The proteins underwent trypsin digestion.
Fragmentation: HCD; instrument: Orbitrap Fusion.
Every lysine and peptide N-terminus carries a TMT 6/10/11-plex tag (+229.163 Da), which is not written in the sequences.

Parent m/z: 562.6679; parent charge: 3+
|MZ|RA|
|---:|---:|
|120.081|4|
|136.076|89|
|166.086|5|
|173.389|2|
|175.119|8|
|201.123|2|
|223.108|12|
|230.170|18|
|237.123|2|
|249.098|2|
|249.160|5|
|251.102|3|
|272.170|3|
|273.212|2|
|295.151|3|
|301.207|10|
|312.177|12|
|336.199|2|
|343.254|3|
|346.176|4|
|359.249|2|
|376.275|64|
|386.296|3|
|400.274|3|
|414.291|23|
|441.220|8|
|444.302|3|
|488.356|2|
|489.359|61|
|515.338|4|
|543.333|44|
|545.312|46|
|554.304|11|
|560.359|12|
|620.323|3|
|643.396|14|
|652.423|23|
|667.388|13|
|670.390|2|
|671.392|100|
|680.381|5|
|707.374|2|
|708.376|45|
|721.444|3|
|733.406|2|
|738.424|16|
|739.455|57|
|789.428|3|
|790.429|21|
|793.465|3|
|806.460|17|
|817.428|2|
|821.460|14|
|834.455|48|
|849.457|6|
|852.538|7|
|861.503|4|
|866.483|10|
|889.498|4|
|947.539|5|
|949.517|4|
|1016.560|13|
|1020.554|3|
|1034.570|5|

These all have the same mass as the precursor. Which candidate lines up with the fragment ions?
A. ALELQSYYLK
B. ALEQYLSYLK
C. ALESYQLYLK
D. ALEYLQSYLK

B, which is ALEQYLSYLK. Compare the matched b and y ions: 7 for A, 12 for B, 7 for C and 9 for D.

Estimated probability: 99%
Annotation: [(136.076, "Imm-Y"), (201.123, "internal-LS"), (223.108, "internal-SY-CO"), (230.170, "intact tag"), (251.102, "internal-SY"), (273.212, "a(1)"), (301.207, "b(1)"), (359.249, "y(1)-NH3"), (376.275, "y(1)"), (386.296, "a(2)"), (414.291, "b(2)"), (489.359, "y(2)"), (515.338, "a(3)"), (543.333, "b(3)"), (643.396, "a(4)"), (652.423, "y(3)"), (671.392, "b(4)"), (721.444, "y(4)-H2O"), (739.455, "y(4)"), (806.460, "a(5)"), (817.428, "b(5)-NH3"), (834.455, "b(5)"), (852.538, "y(5)"), (947.539, "b(6)"), (1016.560, "b(7)-H2O"), (1034.570, "b(7)")]